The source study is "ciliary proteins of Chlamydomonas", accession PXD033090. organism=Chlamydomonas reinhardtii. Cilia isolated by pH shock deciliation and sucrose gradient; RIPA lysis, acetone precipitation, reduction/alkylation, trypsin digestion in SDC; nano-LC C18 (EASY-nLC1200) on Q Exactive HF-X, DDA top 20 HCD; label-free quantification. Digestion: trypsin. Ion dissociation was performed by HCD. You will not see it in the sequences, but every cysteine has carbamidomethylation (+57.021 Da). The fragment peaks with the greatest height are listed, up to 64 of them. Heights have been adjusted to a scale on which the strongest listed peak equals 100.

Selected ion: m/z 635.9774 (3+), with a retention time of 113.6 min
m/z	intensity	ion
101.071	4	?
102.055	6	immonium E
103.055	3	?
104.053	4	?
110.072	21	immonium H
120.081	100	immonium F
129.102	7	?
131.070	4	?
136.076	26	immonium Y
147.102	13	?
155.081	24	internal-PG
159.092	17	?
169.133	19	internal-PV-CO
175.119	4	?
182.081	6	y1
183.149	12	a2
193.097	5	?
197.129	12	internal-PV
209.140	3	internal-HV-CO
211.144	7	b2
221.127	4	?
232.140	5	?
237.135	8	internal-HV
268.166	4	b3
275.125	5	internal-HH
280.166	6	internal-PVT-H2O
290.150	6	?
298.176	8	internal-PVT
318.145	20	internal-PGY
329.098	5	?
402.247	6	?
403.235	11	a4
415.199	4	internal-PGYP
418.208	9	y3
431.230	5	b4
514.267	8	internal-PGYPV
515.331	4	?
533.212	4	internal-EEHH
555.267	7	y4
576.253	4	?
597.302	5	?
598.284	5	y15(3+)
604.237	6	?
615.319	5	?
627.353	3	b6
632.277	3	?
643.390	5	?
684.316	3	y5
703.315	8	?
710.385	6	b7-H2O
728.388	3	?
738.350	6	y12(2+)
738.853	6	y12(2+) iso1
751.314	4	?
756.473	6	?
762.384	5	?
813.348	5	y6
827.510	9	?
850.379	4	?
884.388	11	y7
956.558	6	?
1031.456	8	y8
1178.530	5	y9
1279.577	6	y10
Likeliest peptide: LPGYPVTFFAEEHHVY, near certain
Chemical formula: C93H124N20O24 | Backbone bonds with an ion: 13 of 15 | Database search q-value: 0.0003 | Organism: Chlamydomonas reinhardtii